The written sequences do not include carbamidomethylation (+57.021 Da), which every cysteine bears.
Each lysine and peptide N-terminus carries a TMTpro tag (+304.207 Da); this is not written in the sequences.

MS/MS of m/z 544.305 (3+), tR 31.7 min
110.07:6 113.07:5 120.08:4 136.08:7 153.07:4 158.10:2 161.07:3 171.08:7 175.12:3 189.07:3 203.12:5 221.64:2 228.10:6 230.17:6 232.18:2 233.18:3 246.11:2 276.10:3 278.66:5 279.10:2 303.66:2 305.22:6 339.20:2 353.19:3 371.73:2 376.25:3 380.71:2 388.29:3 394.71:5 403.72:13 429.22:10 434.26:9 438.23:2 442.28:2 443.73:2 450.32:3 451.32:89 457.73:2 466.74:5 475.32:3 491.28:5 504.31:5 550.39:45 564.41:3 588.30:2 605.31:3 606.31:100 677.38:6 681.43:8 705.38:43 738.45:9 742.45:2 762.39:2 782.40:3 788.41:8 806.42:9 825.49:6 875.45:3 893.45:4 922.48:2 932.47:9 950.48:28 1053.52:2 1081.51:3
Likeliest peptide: EGDVTSGMVK
Confidence in the match: 99%
Modifications: only the fixed ones
Formula: C57[13C]14H121N13[15N]4O23S
Matched intensity: 73%
Cleavages seen: 9 of 9
From protein: Zinc finger RNA-binding protein (ZFR, Q96KR1)
Protein positions: 879-888
Taxon: Homo sapiens
Measured neutral mass: 1629.893 Da
What each peak is:
110.07 6 ?
113.07 5 ?
120.08 4 ?
136.08 7 ?
153.07 4 ?
158.10 2 ?
161.07 3 internal GM-CO
171.08 7 ?
175.12 3 ?
189.07 3 internal GM
203.12 5 ?
221.64 2 ?
228.10 6 internal TSG-H2O
230.17 6 ?
232.18 2 ?
233.18 3 ?
246.11 2 internal TSG
276.10 3 internal SGM
278.66 5 ?
279.10 2 ?
303.66 2 ?
305.22 6 cleaved tag
339.20 2 ?
353.19 3 ?
371.73 2 ?
376.25 3 ?
380.71 2 ?
388.29 3 ?
394.71 5 ?
403.72 13 ?
429.22 10 ?
434.26 9 b1
438.23 2 ?
442.28 2 ?
443.73 2 ?
450.32 3 ?
451.32 89 y1
457.73 2 ?
466.74 5 ?
475.32 3 ?
491.28 5 b2
504.31 5 ?
550.39 45 y2
564.41 3 ?
588.30 2 b3-H2O
605.31 3 ?
606.31 100 b3
677.38 6 a4
681.43 8 y3
705.38 43 b4
738.45 9 y4
742.45 2 ?
762.39 2 ?
782.40 3 ?
788.41 8 b5-H2O
806.42 9 b5
825.49 6 y5
875.45 3 b6-H2O
893.45 4 b6
922.48 2 ?
932.47 9 b7-H2O
950.48 28 b7
1053.52 2 a8
1081.51 3 b8

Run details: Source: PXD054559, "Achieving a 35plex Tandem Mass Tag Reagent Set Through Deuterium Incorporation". The specimen is from Homo sapiens. Sample conditions: material: cells. Proteins were cut into peptides with trypsin. MS/MS fragmentation: HCD.